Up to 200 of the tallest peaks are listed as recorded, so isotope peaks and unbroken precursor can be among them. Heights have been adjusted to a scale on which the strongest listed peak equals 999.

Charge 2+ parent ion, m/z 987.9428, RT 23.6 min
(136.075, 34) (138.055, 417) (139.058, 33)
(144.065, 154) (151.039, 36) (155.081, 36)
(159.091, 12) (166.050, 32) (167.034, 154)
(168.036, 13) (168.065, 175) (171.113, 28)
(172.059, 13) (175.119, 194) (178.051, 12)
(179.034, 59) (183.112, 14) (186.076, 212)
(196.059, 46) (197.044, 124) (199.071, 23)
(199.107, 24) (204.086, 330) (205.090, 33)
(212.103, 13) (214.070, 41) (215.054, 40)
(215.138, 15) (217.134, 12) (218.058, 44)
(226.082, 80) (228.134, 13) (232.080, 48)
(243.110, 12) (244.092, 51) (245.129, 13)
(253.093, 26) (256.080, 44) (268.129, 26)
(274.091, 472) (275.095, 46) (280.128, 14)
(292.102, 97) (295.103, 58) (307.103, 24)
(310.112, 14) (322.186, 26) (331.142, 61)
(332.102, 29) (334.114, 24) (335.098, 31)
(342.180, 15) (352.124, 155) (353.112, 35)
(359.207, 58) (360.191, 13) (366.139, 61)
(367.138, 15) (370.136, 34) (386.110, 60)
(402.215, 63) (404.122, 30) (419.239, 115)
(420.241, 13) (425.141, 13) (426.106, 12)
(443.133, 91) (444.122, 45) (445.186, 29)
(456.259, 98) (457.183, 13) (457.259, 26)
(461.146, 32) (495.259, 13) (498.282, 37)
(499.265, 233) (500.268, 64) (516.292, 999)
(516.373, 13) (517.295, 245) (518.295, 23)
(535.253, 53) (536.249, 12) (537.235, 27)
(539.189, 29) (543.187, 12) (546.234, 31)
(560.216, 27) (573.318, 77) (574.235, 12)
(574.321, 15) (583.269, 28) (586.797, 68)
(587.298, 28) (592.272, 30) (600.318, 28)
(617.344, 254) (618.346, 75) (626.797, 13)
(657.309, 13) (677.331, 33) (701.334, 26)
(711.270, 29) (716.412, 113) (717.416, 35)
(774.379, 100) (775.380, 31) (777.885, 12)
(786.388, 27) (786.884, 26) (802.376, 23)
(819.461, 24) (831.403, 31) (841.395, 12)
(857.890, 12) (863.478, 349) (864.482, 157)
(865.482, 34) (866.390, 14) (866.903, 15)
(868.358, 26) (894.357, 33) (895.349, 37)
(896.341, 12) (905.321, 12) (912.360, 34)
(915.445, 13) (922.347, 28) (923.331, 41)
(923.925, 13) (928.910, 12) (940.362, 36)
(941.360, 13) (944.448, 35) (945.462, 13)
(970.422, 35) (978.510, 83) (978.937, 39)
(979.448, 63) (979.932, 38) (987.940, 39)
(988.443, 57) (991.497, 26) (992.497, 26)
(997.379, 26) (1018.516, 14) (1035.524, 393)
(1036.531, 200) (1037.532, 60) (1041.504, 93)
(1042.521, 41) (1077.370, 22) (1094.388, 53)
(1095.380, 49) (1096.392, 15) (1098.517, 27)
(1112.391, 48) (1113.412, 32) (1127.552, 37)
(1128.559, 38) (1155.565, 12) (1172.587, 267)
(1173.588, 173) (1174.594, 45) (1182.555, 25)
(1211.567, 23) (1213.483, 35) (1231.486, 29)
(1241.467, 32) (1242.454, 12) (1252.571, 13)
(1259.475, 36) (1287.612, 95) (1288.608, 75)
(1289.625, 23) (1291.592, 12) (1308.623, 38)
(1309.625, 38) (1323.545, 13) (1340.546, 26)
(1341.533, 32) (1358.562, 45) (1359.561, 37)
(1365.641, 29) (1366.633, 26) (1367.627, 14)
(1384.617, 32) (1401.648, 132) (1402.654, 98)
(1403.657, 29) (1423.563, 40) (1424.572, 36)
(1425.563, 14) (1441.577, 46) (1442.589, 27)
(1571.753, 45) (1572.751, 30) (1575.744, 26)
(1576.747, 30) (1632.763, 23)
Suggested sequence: ENC[Carbamidomethyl]GLNDHGDFVTPPFR (firm, 99%)
PTMs: carbamidomethylation on C3 | Formula: C85H123N25O28S | Share of listed intensity explained: 55% | Bond coverage: 15 of 16 | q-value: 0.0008 | Source protein: IGF-like family receptor 1 (IGFLR1, Q9H665) | Taxon: Homo sapiens | Residues whose order the peaks leave open: E1-N2
Fragment ions: 171.113 [int GL], 175.119 [y1], 199.107 [int TP], 217.134 [int PF-CO], 218.058 [int C[Carbamidomethyl]G], 226.082 [b2-H2O], 228.134 [int LN], 244.092 [b2], 245.129 [int PF], 253.093 [int DH], 310.112 [int DHG], 322.186 [y2], 331.142 [int C[Carbamidomethyl]GL], 332.102 [int NC[Carbamidomethyl]G], 342.180 [int PPF], 367.138 [int NDH], 386.110 [b3-H2O], 402.215 [y3-NH3], 404.122 [b3], 419.239 [y3], 420.241 [y3 13C], 425.141 [int DHGD], 443.133 [b4-H2O], 444.122 [b4-NH3], 445.186 [int NC[Carbamidomethyl]GL], 457.183 [int HGDF], 461.146 [b4], 498.282 [y4-H2O], 499.265 [y4-NH3], 500.268 [y4-NH3 13C], 516.292 [y4], 517.295 [y4 13C], 518.295 [y4 13C2], 546.234 [a5], 574.235 [b5], 586.797 [y10++], 587.298 [y10++ 13C], 600.318 [y5-NH3], 617.344 [y5], 618.346 [y5 13C], 701.334 [y12++], 716.412 [y6], 717.416 [y6 13C], 777.885 [y14-NH3++], 786.388 [y14++], 786.884 [y14++ 13C], 857.890 [y15-NH3++], 863.478 [y7], 864.482 [y7 13C], 865.482 [y7 13C2], 866.390 [y15++], 912.360 [a8], 922.347 [b8-H2O], 923.331 [b8-NH3], 940.362 [b8], 941.360 [b8 13C], 978.510 [y8], 978.937 [p-H2O++], 987.940 [p++], 988.443 [p++ 13C], 997.379 [b9], 1018.516 [y9-NH3], 1035.524 [y9], 1036.531 [y9 13C], 1037.532 [y9 13C2], 1094.388 [b10-H2O], 1112.391 [b10], 1155.565 [y10-NH3], 1172.587 [y10], 1173.588 [y10 13C], 1174.594 [y10 13C2], 1231.486 [a11], 1241.467 [b11-H2O], 1242.454 [b11-NH3], 1259.475 [b11], 1287.612 [y11], 1288.608 [y11 13C], 1340.546 [b12-H2O], 1341.533 [b12-NH3], 1358.562 [b12], 1359.561 [b12 13C], 1384.617 [y12-NH3], 1401.648 [y12], 1402.654 [y12 13C], 1403.657 [y12 13C2], 1441.577 [b13-H2O], 1442.589 [b13-H2O 13C], 1571.753 [y14], 1572.751 [y14 13C]

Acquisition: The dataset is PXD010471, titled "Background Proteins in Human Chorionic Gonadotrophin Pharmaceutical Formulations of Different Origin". The specimen is from Homo sapiens. The peptides come from proteins digested with trypsin. Fragmentation was carried out by HCD, with Q Exactive as the instrument.